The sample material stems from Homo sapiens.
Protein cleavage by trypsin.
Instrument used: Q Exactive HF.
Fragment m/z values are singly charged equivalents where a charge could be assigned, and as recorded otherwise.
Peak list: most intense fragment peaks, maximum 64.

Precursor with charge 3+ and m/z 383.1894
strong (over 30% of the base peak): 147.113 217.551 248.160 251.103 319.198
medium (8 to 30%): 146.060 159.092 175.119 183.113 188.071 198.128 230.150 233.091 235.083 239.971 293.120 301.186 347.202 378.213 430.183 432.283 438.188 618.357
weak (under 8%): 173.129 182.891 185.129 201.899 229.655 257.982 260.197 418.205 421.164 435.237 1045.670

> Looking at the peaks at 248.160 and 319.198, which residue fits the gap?
Peak-to-peak difference 71.038; matches alanine (A), residue mass 71.037.

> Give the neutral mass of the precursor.
1146.546 Da, from (m/z − 1.00728) × 3.

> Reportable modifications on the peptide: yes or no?
No modification to report.

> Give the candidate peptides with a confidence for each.
DYNHWLATK (prob. 99%)

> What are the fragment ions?
147.113 y1
159.092 W immonium
185.129 internal LA
230.150 y2-H2O
248.160 y2
251.103 a2
301.186 y3-H2O
319.198 y3
378.213 y6^2
432.283 y4
435.237 y7^2
438.188 internal NHW
618.357 y5

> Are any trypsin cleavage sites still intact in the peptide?
There are none.

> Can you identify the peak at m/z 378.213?
You are looking at y6^2 at m/z 378.213, which corresponds to the last 6 residues (HWLATK), charge 2+.

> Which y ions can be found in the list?
y1, y2, y3, y4, y5, y6 and y7.